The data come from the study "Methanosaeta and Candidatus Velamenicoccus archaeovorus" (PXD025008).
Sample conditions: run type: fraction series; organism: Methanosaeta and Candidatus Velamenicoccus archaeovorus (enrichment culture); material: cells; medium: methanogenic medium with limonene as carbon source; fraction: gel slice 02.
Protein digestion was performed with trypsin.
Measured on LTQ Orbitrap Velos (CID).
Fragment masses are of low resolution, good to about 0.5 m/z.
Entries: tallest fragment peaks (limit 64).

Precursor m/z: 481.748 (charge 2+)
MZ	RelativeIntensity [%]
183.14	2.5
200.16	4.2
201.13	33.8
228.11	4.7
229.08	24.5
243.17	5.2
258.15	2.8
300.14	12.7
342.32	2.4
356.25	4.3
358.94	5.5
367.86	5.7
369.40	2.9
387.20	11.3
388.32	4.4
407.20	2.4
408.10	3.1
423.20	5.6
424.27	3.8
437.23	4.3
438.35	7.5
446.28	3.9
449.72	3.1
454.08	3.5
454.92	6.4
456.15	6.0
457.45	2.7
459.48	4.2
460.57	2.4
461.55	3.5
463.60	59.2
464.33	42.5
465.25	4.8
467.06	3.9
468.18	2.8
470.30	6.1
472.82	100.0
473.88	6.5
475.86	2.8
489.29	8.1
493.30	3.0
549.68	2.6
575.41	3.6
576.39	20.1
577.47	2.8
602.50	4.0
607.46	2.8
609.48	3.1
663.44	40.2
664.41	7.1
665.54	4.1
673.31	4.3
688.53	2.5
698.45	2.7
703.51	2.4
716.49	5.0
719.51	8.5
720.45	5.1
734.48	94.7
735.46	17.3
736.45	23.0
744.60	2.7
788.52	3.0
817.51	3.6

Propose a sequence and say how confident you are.
DIASSTNVR [secure]

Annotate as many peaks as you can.
201.13 is a2+, 229.08 is b2+, 300.14 is b3+, 387.20 is b4+, 472.82 is parent-H2O++, 489.29 is y4+, 575.41 is b6+, 576.39 is y5+, 577.47 is y5+ iso1, 663.44 is y6+, 664.41 is y6+ iso1, 734.48 is y7+, 735.46 is y7+ iso1, 788.52 is b8+

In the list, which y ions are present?
y4, y5, y6 and y7.

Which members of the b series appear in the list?
b2, b3, b4, b6 and b8.